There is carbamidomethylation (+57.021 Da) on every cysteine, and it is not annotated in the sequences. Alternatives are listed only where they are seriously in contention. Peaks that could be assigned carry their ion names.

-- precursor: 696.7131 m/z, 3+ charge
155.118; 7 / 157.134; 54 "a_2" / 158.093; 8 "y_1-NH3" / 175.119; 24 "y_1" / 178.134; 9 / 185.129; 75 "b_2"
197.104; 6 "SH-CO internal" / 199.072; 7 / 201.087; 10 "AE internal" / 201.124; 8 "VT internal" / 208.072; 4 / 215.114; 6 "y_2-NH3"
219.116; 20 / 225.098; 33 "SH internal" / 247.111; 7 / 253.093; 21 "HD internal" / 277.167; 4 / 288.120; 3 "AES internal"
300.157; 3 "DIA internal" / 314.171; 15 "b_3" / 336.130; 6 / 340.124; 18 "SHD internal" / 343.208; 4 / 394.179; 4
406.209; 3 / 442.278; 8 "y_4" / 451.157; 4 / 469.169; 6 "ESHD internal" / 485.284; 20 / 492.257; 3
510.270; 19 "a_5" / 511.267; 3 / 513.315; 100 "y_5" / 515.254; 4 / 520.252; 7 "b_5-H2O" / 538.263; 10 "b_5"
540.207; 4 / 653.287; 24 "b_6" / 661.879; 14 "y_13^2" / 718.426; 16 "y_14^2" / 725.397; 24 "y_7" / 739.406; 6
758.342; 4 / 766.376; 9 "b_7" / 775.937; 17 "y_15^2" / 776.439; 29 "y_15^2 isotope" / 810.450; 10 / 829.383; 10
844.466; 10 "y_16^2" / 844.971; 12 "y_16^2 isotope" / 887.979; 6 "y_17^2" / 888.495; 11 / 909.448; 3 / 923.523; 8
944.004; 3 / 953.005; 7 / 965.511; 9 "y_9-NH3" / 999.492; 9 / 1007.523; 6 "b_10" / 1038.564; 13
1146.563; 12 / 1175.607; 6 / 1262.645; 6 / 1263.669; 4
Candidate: LAESHDIAAVVTRPDAPLGR
Chance of being right: 0.99
Close rivals: none in contention
Precursor mass error: +2.4 ppm
Bonds covered: 11 of 19
Measured neutral mass: 2087.117 Da
Order not shown by the fragments: L1-A2, A8-V10, V11-R13, P14-D15, P17-G19
Apparently also in the isolation window: M(+15.99)VFGLAQDGDAPR, 2+, precursor 696.83. Ions: b_2 247.111, y_3 343.208, b_3 394.179, y_5 515.254, y_7 758.342, y_8 829.383, y_10 999.492, y_11 1146.563

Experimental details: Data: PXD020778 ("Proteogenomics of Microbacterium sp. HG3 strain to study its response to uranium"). Taxon: Microbacterium sp. Sample details: strain: HG3. Digestion of the proteins employed trypsin. Acquisition instrument: Q Exactive HF.